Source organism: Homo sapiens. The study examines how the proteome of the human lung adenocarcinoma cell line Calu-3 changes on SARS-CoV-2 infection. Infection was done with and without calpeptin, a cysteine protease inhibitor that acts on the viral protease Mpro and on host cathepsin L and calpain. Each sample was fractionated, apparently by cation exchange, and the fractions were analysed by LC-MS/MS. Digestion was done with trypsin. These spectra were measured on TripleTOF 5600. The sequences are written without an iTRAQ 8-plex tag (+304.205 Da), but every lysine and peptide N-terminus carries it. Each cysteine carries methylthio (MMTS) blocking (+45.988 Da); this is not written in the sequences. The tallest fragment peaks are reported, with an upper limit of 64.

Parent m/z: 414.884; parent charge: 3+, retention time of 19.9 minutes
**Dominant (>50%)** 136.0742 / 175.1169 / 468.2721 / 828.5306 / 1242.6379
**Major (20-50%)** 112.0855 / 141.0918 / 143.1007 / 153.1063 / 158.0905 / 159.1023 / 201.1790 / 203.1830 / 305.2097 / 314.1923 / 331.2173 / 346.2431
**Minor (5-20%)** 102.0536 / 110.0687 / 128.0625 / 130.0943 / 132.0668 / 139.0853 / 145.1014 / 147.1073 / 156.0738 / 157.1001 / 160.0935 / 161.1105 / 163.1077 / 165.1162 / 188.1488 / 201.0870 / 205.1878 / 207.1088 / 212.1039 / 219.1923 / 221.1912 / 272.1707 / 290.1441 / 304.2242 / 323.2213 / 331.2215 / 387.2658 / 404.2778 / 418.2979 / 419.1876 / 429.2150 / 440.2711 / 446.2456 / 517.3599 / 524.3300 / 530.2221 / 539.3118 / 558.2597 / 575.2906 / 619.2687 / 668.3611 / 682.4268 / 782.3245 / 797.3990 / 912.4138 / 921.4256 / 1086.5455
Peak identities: 175.1169 = y1 | 331.2215 = y2 | 446.2456 = y3 | 575.2906 = y4 | 468.2721 = b1 | 539.3118 = b2 | 668.3611 = b3 | 797.3990 = b4 | 912.4138 = b5 | 158.0905 = y1-NH3 | 314.1923 = y2-NH3 | 429.2150 = y3-NH3 | 558.2597 = y4-NH3 | 1242.6379 = p | 530.2221 = internal-EEDR | 102.0536 = imm E | 112.0855 = imm R-NH3 | 136.0742 = imm Y | 305.2097 = whole tag
Plausible peptides: {"YAEEDRR": 0.95}
Intensity explained: 43%
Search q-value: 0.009
Protein's organism: Homo sapiens
Neutral mass: 1241.630 Da
Residues the ladder does not order: none